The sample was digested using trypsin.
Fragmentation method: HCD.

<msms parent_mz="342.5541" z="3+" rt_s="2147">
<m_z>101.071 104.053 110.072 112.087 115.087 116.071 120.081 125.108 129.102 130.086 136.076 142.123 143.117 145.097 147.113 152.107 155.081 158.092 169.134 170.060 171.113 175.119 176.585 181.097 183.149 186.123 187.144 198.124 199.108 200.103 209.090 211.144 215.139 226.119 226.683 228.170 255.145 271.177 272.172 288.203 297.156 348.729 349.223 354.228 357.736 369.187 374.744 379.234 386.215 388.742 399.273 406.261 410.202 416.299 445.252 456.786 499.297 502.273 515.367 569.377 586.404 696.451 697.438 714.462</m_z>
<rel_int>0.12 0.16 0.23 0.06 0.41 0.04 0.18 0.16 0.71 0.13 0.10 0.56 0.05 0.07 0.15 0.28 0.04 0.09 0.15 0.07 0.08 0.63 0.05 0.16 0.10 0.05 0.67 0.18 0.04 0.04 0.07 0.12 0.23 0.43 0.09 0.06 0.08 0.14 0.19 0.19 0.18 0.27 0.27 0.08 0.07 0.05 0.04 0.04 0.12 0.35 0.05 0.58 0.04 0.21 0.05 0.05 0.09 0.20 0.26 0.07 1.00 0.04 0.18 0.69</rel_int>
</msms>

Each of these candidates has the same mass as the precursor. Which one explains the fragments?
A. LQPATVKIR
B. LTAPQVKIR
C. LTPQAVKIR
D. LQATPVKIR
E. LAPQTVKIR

Answer: C, LTPQAVKIR. b and y ions with a match: 5 for A, 7 for B, 10 for C, 5 for D and 5 for E.

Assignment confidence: secure, 99%
Peaks accounted for: 101.07 imm Q; 112.09 imm R-17; 143.12 int(AV-28); 158.09 y1-17; 171.11 int(AV); 175.12 y1; 181.10 int(TP-18); 187.14 a2; 198.12 int(PQ-28); 199.11 int(TP); 200.10 int(QA); 215.14 b2; 226.12 int(PQ); 228.17 int(VK); 271.18 y2-17; 288.20 y2; 297.16 int(PQA); 349.22 y6-17(2+); 357.74 y6(2+); 399.27 y3-17; 406.26 y7(2+); 416.30 y3; 456.79 y8(2+); 515.37 y4; 569.38 y5-17; 586.40 y5; 697.44 y6-17; 714.46 y6